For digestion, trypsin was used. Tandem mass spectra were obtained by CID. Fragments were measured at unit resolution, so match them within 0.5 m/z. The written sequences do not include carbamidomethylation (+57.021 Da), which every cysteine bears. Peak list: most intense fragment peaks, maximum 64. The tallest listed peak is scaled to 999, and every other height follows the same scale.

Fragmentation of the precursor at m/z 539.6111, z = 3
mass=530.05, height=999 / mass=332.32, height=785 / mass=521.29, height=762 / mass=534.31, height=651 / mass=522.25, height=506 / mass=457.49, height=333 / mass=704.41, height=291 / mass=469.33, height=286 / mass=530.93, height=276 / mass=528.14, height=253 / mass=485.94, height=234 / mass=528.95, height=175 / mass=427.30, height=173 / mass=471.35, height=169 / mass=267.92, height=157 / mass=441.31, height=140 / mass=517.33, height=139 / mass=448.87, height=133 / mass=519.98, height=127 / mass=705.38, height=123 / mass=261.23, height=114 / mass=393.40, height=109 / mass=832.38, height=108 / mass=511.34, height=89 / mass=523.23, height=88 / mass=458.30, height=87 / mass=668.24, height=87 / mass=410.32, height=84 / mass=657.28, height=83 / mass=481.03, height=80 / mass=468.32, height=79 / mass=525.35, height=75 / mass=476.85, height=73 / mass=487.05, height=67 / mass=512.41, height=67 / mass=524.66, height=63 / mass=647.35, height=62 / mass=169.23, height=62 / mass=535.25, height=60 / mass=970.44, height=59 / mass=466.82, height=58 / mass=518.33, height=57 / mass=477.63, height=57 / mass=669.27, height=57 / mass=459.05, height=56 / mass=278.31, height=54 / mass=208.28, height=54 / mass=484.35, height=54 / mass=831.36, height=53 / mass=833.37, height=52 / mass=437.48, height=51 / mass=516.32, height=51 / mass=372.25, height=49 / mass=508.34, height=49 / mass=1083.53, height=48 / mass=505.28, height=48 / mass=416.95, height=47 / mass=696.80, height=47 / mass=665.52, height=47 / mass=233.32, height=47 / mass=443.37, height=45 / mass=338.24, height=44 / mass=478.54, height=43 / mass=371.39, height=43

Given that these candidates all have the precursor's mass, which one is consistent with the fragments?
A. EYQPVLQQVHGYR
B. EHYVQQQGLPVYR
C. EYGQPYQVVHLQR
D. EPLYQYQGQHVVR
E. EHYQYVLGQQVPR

EHYVQQQGLPVYR, choice B.

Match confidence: very high, 99%
Peak assignments:
mz,ion
267.92,y4 2+
338.24,y2
393.40,b6 2+
416.95,y7 2+
457.49,b7 2+
481.03,y8 2+
485.94,b8 2+
511.34,b4-H2O
516.32,y4-H2O
517.33,y4-NH3
518.33,y4-NH3 isotope
534.31,y4
535.25,y4 isotope
647.35,y5
657.28,b5
704.41,y6
705.38,y6 isotope
832.38,y7
833.37,y7 isotope
970.44,b8
1083.53,b9